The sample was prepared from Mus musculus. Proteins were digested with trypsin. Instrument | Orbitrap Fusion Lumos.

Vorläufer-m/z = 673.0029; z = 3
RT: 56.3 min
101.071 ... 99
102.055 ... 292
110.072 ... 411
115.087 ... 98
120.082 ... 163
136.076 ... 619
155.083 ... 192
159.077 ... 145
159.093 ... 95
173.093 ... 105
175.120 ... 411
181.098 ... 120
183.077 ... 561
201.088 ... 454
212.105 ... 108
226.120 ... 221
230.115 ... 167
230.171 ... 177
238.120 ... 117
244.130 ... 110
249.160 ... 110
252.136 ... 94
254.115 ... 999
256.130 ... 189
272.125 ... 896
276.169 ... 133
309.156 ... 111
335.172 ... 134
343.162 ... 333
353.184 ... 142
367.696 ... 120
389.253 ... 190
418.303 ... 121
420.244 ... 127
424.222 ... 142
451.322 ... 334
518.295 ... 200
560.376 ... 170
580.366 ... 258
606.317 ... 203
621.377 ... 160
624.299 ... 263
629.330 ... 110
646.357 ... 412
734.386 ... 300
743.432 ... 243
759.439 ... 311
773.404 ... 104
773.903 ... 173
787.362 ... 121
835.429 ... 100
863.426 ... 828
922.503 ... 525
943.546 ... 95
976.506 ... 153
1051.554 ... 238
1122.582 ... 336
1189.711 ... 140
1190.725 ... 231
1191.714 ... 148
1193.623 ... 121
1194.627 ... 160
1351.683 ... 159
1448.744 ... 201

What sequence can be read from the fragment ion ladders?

Given a precursor m/z of 673.0029 and a charge of 3+, the neutral mass equals 2015.987 Da.

With water plus a proton (19.018) as the starting point, the y ladder from the C-terminus reads:
y1 175.120: +156.102 = R
y2 276.169: +101.049 = T
y3 389.253: +113.084 = L/I
y4 518.295: +129.042 = E
y5 646.357: +128.062 = Q
y6 759.439: +113.082 = L/I
y7 922.503: +163.064 = Y
y8 1051.554: +129.051 = E
y9 1122.582: +71.028 = A
y10 1193.623: +71.041 = A
y12 1351.683: +158.060 = possibly A + S, or G + T
y13 1448.744: +97.061 = P
Subtracting the last y ion from MH+: 568.25 = a gap that this step does not resolve

In the b series, reading runs from the N-terminus and begins at a proton (1.007):
b2 201.088: +200.081 = possibly A + E
b3 272.125: +71.037 = A
b4 343.162: +71.037 = A

b 343.162 plus y 1448.744 differs from the neutral mass plus two protons by 226.10 = possibly E + P

These steps get as far as <gap 200.081>AA<gap 226.10>P<gap 158.060>AAEYLQELTR, leaving the gaps open. Read L as L or I.

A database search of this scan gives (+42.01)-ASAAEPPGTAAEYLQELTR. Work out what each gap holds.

Gap 200.081 -> (+42.01)-AS (200.080)
Gap 226.10 -> EP (226.095)
Gap 158.060 -> GT (158.069)
Total: 2015.980 Da calculated, 2015.987 Da from the precursor.

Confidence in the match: confident
Identified fragments:
  175.120 y(1)+
  276.169 y(2)+
  389.253 y(3)+
  518.295 y(4)+
  646.357 y(5)+
  759.439 y(6)+
  922.503 y(7)+
  1051.554 y(8)+
  1122.582 y(9)+
  1193.623 y(10)+
  1351.683 y(12)+
  1448.744 y(13)+
  773.404 y(14)++
  201.088 b(2)+
  272.125 b(3)+
  343.162 b(4)+
  629.330 y(5)-NH3+
  183.077 b(2)-H2O+
  254.115 b(3)-H2O+
  173.093 a(2)+
  244.130 a(3)+
  155.083 internal-PG
  159.077 internal-SA
  212.105 internal-SAA-H2O
  230.115 internal-SAA
  238.120 internal-PGT-H2O
  252.136 internal-PPG
  256.130 internal-PGT
  353.184 internal-PPGT
  424.222 internal-PPGTA
  101.071 imm(Q)
  102.055 imm(E)
  136.076 imm(Y)
  773.903 y(14)++ isotope
  1194.627 y(10)+ isotope